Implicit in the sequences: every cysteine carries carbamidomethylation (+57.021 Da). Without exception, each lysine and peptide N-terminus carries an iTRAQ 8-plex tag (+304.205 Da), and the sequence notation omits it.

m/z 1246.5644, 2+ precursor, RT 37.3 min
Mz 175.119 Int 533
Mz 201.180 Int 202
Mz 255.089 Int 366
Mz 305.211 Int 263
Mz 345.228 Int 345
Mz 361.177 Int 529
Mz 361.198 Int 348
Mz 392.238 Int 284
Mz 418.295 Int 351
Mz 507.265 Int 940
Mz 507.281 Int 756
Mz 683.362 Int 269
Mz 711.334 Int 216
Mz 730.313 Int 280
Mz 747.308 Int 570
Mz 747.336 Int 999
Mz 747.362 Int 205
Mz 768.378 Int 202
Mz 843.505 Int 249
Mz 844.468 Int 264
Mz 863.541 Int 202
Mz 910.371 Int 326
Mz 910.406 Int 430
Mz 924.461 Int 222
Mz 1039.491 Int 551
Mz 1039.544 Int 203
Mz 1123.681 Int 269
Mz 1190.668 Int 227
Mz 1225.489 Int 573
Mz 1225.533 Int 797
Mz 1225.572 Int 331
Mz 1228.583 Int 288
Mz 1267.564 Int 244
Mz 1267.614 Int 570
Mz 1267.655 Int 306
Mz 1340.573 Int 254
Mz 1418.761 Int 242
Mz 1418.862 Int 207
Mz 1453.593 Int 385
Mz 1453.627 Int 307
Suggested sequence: SN(deam)GFGGVDLDWEYPSSDADR [confident]
Precursor mass error: +2.4 ppm | Neutral mass: 2491.114 Da | Stretches of unproven order: G3-G5, G6-V7, L9-D10, W11-E12, P14-D17, A18-D19
Peak labels:
Mz 175.119 Int 533 (y1+)
Mz 201.180 Int 202 (?)
Mz 255.089 Int 366 (?)
Mz 305.211 Int 263 (intact tag)
Mz 345.228 Int 345 (?)
Mz 361.177 Int 529 (y3+)
Mz 361.198 Int 348 (?)
Mz 392.238 Int 284 (b1+)
Mz 418.295 Int 351 (?)
Mz 507.265 Int 940 (b2+)
Mz 507.281 Int 756 (?)
Mz 683.362 Int 269 (?)
Mz 711.334 Int 216 (?)
Mz 730.313 Int 280 (y7-NH3+)
Mz 747.308 Int 570 (?)
Mz 747.336 Int 999 (y7+)
Mz 747.362 Int 205 (?)
Mz 768.378 Int 202 (b5+)
Mz 843.505 Int 249 (?)
Mz 844.468 Int 264 (?)
Mz 863.541 Int 202 (?)
Mz 910.371 Int 326 (?)
Mz 910.406 Int 430 (y8+)
Mz 924.461 Int 222 (b7+)
Mz 1039.491 Int 551 (b8+)
Mz 1039.544 Int 203 (?)
Mz 1123.681 Int 269 (?)
Mz 1190.668 Int 227 (?)
Mz 1225.489 Int 573 (?)
Mz 1225.533 Int 797 (y10+)
Mz 1225.572 Int 331 (?)
Mz 1228.583 Int 288 (?)
Mz 1267.564 Int 244 (?)
Mz 1267.614 Int 570 (b10+)
Mz 1267.655 Int 306 (?)
Mz 1340.573 Int 254 (?)
Mz 1418.761 Int 242 (?)
Mz 1418.862 Int 207 (?)
Mz 1453.593 Int 385 (?)
Mz 1453.627 Int 307 (y12+)

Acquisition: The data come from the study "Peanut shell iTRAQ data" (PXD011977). The sample is from Arachis hypogaea. Sample conditions: run type: fraction series; material: shell; extract: high-pH reversed-phase peptide fraction; itraq channels: mixed treatment conditions. Enzyme used for proteolysis: trypsin. The peptides were measured on TripleTOF 5600.